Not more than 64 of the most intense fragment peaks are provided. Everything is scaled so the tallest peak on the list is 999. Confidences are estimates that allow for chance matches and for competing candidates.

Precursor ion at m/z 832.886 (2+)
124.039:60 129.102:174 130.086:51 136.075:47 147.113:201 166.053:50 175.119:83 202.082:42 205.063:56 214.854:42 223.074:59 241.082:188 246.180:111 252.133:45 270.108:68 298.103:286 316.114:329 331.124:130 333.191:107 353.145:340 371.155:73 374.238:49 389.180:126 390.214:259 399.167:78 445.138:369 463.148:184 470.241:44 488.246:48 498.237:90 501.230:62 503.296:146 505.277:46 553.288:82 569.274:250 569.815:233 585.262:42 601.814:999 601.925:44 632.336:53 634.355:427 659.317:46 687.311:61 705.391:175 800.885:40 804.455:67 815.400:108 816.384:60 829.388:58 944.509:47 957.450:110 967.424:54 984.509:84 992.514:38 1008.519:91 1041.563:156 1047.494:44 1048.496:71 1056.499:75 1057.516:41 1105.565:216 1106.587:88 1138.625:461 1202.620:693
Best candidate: EEGM[Oxidation]PPGM[Oxidation]VAPYQVK
Match confidence: 99%
Mods: oxidation on M4 and oxidation on M8 | Share of listed intensity explained: 70% | Source protein: CobW C-terminal domain-containing protein (PANT1444_LOCUS19898, A0A7S0NEY4) | Residues: 234-248 | Observed mass: 1663.757 Da | Stretches of unproven order: E1-G3, G7-M8, P11-Y12
Annotated peaks:
  129.102 y1-H2O+
  130.086 y1-NH3+
  136.075 Imm-Y
  147.113 y1+
  205.063 int. GM[Oxidation]
  241.082 b2-H2O+
  246.180 y2+
  252.133 int. PPG
  298.103 b3-H2O+
  316.114 b3+
  374.238 y3+
  389.180 int. PYQ
  399.167 int. GM[Oxidation]PP
  445.138 b4-H2O+
  463.148 b4+
  488.246 int. PYQV
  498.237 int. PPGM[Oxidation]V
  553.288 y10++
  569.274 int. PPGM[Oxidation]VA
  569.815 y11-CH4SO++
  601.814 y11++
  634.355 y5+
  705.391 y6+
  800.885 precursor-CH4SO++
  804.455 y7+
  1008.519 y9+
  1041.563 y10-CH4SO+
  1105.565 y10+
  1138.625 y11-CH4SO+
  1202.620 y11+

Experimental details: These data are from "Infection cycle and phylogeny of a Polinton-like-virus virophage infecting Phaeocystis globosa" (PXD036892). Sample conditions: method: Q Exactive HF. Cleaved with trypsin. Precursor fragmentation: HCD.